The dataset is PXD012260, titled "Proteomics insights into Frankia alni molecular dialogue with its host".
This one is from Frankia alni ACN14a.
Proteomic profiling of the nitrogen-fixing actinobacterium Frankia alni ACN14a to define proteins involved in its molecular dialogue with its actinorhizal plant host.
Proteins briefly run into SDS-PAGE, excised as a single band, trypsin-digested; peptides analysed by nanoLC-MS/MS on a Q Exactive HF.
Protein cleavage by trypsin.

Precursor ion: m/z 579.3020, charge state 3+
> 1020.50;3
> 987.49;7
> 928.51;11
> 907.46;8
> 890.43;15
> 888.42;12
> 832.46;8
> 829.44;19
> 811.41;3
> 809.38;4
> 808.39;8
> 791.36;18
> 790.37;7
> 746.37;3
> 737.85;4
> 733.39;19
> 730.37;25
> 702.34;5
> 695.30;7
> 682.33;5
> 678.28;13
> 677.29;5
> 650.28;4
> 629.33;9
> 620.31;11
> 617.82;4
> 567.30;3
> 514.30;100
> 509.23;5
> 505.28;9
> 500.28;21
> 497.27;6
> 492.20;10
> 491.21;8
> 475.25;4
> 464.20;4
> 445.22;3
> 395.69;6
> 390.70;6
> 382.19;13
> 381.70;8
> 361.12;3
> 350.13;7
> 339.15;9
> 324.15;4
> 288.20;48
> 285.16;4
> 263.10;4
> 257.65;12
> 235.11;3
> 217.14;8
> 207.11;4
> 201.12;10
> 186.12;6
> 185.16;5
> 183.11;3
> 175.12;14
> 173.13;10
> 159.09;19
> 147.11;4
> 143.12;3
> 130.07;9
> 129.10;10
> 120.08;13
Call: QGWHWIVVTDPELR
P(correct): 0.99
Mods: none; Taxon: Frankia alni; Measured neutral mass: 1734.884 Da; Order taken from the database: Q1-H4, P11-E12
Peak assignments:
175.12 y1
288.20 y2
514.30 y4
257.65 y4^2+
629.33 y5
730.37 y6
829.44 y7
928.51 y8
509.23 b4
695.30 b5
808.39 b6
907.46 b7
497.27 y4-17
491.21 b4-18
492.20 b4-17
677.29 b5-18
678.28 b5-17
339.15 b5-18^2+
791.36 b6-17
395.69 b6-18^2+
890.43 b7-17
445.22 b7-18^2+
173.13 int(VT-28)
183.11 int(VT-18)
201.12 int(VT)
324.15 int(WH)
159.09 W immonium